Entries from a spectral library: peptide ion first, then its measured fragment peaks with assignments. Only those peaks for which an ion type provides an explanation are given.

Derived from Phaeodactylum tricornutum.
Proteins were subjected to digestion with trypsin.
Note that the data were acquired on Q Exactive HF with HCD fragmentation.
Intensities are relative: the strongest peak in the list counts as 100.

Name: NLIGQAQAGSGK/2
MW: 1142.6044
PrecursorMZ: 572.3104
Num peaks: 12
101.071 10 Imm-Q
129.102 46 y1-H2O
130.086 23 y1-NH3
147.113 33 y1
200.139 100 a2
204.135 8 y2
228.133 37 b2
348.188 17 y4
419.226 25 y5
563.303 8 p-H2O++
803.402 38 y9
916.487 22 y10
ID confidence: confident, 99%